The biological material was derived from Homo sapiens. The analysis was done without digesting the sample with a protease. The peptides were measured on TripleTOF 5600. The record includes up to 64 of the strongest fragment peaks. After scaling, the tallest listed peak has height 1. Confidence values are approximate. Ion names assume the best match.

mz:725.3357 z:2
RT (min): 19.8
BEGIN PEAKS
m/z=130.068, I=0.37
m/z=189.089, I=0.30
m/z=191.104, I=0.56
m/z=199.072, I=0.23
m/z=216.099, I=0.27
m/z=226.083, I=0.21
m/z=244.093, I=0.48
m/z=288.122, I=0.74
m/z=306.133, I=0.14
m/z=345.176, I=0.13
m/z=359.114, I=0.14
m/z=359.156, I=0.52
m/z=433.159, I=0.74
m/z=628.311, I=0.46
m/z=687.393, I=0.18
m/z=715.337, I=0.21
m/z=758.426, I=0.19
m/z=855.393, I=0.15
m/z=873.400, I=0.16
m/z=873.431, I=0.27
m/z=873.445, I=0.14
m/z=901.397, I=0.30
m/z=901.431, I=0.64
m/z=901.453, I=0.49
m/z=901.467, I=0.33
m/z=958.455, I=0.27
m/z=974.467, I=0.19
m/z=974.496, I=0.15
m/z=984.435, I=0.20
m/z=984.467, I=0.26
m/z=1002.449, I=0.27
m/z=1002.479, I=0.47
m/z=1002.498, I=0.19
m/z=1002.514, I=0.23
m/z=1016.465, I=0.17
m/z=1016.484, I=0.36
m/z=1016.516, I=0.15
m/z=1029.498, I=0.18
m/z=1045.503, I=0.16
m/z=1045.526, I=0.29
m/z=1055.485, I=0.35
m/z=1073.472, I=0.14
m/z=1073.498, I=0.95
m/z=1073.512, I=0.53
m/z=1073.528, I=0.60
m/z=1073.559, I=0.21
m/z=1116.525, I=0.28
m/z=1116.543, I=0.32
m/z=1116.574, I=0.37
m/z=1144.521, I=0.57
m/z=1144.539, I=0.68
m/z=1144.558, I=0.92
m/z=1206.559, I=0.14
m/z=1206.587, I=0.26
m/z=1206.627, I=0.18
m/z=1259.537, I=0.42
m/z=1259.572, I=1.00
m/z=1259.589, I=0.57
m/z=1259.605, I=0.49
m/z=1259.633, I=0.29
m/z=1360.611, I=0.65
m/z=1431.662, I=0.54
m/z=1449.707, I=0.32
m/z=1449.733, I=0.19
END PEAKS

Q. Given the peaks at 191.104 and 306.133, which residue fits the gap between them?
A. A gap of 115.029 fits aspartate (D), residue mass 115.027.

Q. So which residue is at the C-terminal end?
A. Alanine, i.e. A.

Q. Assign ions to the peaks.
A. y2 +TA at 191.104 | y3 +D at 306.133 | y11 at 1206.587 | b2 +NE at 244.093 | b3 +D at 359.114 | b5 +LR at 628.311 | b6 +S at 715.337 | b7 +W at 901.431 | b8 +T at 1002.449 | b9 +A at 1073.498 | b10 +A at 1144.539 | b11 +D at 1259.572 | b12 +T at 1360.611 | y3-H2O at 288.122 | y4-H2O at 359.156 | y10-H2O at 1073.528 | b2-H2O at 226.083 | b8-H2O at 984.467 | b9-H2O at 1055.485 | a2 at 216.099 | a7 at 873.431 | a8 at 974.467 | a9 at 1045.503 | a10 at 1116.543

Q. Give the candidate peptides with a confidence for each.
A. NEDLRSWTAADTA
How sure: 99%
Other possibilities: none found

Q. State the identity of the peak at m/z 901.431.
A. The ion b7 accounts for m/z 901.431: the first 7 residues (NEDLRSW), charge 1+.